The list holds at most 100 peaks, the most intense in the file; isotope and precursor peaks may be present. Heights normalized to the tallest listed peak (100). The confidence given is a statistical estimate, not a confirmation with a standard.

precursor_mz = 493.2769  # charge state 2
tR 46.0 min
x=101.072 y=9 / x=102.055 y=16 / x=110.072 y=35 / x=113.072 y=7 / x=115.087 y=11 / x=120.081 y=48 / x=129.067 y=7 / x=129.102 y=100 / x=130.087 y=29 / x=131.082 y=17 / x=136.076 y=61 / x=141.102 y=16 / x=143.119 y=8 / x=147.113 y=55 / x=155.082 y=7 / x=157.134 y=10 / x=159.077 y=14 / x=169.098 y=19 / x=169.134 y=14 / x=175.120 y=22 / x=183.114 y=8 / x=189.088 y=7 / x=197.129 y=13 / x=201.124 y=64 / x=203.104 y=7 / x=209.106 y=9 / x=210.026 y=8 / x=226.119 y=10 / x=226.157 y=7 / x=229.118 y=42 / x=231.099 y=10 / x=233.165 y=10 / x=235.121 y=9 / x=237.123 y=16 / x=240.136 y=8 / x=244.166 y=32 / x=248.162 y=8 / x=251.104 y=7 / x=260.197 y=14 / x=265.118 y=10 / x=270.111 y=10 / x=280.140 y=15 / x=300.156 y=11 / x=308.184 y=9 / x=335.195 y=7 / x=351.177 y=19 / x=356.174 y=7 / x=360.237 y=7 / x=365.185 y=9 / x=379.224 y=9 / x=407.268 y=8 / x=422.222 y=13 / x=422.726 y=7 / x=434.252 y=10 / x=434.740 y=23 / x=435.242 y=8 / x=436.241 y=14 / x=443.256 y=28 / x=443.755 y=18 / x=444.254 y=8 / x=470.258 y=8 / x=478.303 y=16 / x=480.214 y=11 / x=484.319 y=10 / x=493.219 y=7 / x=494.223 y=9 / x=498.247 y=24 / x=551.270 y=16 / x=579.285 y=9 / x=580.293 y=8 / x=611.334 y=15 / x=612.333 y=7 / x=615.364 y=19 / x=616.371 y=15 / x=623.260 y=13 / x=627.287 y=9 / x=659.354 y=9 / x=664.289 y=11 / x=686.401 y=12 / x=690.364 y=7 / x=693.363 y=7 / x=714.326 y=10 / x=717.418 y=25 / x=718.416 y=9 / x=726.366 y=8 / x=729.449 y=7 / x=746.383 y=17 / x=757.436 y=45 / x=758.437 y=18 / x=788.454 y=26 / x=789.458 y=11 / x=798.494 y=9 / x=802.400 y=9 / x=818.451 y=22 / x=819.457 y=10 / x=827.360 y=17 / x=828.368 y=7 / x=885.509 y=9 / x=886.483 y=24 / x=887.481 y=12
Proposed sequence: VEAAHAFLK - 0.99
PTMs: none | Calculated mass: 984.5393 Da | From protein: Vitellogenin domain-containing protein (DPMN_026668, A0A9D4LTV2) | Protein positions: 317-325 | Neutral mass: 984.539 Da | Order taken from the database: none
Assigned peaks: Imm-E at 102.06; Imm-H at 110.07; Imm-F at 120.08; y1-H2O+ at 129.10; y1-NH3+ at 130.09; y1+ at 147.11; a2+ at 201.12; b2+ at 229.12; y2+ at 260.20; internal-AAH at 280.14; b3+ at 300.16; y5++ at 308.18; y6-NH3++ at 335.20; internal-AAHA at 351.18; internal-HAF at 356.17; y7++ at 379.22; y3+ at 407.27; y8-H2O++ at 434.74; y8-H2O++ 13C at 435.24; y4+ at 478.30; b6+ at 579.29; y5+ at 615.36; y5+ 13C at 616.37; y6+ at 686.40; b7+ at 726.37; y7+ at 757.44; y7+ 13C at 758.44; y8+ at 886.48; y8+ 13C at 887.48

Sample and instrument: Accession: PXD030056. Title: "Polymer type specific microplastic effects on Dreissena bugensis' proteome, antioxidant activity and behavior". Organism of origin: Dreissena rostriformis bugensis. The sample: material: digestive gland. Digestion: trypsin. The instrument was Q Exactive HF-X.